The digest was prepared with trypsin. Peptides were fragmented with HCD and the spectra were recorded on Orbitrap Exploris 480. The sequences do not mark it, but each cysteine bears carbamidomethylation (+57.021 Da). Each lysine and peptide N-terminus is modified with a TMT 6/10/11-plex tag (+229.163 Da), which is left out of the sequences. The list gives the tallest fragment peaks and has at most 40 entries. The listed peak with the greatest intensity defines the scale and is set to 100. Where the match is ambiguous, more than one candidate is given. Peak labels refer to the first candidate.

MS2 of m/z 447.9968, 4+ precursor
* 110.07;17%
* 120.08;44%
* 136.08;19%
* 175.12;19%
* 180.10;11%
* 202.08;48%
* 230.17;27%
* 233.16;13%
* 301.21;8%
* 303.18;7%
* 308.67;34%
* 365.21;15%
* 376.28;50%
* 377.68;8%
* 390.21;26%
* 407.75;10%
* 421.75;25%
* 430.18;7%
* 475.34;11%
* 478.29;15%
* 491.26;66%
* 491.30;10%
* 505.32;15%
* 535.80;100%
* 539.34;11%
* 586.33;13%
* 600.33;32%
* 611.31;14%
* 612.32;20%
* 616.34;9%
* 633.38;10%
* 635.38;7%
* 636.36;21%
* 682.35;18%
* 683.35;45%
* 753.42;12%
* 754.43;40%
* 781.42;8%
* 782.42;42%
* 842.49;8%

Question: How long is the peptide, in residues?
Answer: Residue count: 13.

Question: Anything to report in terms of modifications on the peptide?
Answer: No, none to report.

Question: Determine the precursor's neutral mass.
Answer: 1787.958 Da [(m/z − 1.00728) × 4].

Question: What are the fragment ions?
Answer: 175.12 y1 +R, 303.18 y2 +Q, 390.21 y3 +S, 491.26 y4 +T, 308.67 b3++ +RDD, 365.21 b4++ +L, 842.49 b5 +L, 421.75 b5++, 478.29 b6++ +L, 535.80 b7++ +D, 600.33 b8++ +E, 230.17 tag ion

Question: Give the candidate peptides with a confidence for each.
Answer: {"RDDLLLDEVTSQR": "99%"}

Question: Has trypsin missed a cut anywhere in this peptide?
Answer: The peptide has 1, after R1.